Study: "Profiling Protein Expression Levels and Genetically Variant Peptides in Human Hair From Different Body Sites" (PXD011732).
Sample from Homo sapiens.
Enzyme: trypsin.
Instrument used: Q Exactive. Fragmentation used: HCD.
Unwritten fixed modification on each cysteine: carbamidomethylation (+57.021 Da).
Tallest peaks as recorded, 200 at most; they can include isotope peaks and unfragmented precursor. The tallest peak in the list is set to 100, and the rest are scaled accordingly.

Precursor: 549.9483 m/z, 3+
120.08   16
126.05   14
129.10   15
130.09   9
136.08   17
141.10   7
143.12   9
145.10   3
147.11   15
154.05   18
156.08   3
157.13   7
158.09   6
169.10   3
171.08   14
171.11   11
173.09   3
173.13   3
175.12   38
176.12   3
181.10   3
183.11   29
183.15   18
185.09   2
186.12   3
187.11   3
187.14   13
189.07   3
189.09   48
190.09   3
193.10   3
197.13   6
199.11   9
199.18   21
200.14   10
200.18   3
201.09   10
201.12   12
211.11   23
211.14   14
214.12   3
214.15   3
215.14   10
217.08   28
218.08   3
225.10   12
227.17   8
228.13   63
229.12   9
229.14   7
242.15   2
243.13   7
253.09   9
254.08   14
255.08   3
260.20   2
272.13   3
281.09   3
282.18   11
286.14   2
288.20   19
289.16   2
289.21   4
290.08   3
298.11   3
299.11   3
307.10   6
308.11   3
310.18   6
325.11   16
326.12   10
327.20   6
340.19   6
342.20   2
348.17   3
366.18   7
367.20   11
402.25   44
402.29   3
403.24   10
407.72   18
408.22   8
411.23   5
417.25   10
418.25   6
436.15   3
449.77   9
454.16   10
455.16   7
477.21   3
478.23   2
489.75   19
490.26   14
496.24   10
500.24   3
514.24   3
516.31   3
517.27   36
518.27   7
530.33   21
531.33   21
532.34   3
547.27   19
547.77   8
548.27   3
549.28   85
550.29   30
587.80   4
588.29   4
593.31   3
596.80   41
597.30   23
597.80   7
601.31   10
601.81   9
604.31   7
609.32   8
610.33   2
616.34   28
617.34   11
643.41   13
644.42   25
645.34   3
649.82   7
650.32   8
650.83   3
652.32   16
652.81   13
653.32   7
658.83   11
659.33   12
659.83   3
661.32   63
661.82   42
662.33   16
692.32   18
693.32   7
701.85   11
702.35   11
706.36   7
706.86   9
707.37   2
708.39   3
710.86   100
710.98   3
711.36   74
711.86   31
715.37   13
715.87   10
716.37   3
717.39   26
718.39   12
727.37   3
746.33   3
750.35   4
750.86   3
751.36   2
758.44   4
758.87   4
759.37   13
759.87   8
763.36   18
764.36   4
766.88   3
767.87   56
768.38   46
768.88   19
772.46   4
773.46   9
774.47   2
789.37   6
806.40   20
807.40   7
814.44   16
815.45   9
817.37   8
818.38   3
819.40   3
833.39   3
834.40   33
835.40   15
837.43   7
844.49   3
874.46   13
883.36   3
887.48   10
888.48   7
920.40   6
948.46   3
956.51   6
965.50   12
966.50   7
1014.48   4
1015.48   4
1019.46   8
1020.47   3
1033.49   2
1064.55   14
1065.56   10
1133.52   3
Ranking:
- LNVEVDAAPTVDLNR with a sodium ion in place of a proton (+21.982 Da); the site is not settled (confidence 0.90)
Protein: Keratin, type I cuticular Ha1 (KRT31, Q15323) | Species: Homo sapiens
Matched peaks: 175.12: y(1), 289.16: y(2), 402.25: y(3), 517.27: y(4), 616.34: y(5), 717.39: y(6), 814.44: y(7), 407.72: y(7)^2+, 956.51: y(9), 547.27: y(10)^2+, 596.80: y(11)^2+, 661.32: y(12)^2+, 710.86: y(13)^2+, 767.87: y(14)^2+, 228.13: b(2), 327.20: b(3), 692.32: b(6), 763.36: b(7), 834.40: b(8), 158.09: y(1)-NH3, 272.13: y(2)-NH3, 500.24: y(4)-NH3, 587.80: y(11)-H2O^2+, 652.32: y(12)-H2O^2+, 701.85: y(13)-H2O^2+, 702.35: y(13)-NH3^2+, 758.87: y(14)-H2O^2+, 759.37: y(14)-NH3^2+, 211.11: b(2)-NH3, 310.18: b(3)-NH3, 746.33: b(7)-NH3, 817.37: b(8)-NH3, 1014.48: b(10)-H2O, 1015.48: b(10)-NH3, 200.14: a(2), 806.40: a(8), 141.10: internal AP-CO, 169.10: internal AP, 171.11: internal PT-CO, 173.13: internal TV-CO, 181.10: internal PT-H2O, 183.11: internal TV-H2O, 186.12: internal NV-CO, 199.11: internal PT, 201.12: internal TV, 214.12: internal NV, 229.12: internal VE, 176.12: y(1) M+1, 229.14: b(2) M+1, 408.22: y(7)^2+ M+1, 518.27: y(4) M+1, 547.77: y(10)^2+ M+1, 548.27: y(10)^2+ M+2, 597.30: y(11)^2+ M+1, 597.80: y(11)^2+ M+2, 652.81: y(12)-H2O^2+ M+1, 653.32: y(12)-H2O^2+ M+2, 661.82: y(12)^2+ M+1, 662.33: y(12)^2+ M+2, 693.32: b(6) M+1, 711.36: y(13)^2+ M+1, 711.86: y(13)^2+ M+2, 718.39: y(6) M+1, 759.87: y(14)-NH3^2+ M+1, 764.36: b(7) M+1, 768.38: y(14)^2+ M+1, 768.88: y(14)^2+ M+2, 807.40: a(8) M+1, 818.38: b(8)-NH3 M+1, 835.40: b(8) M+1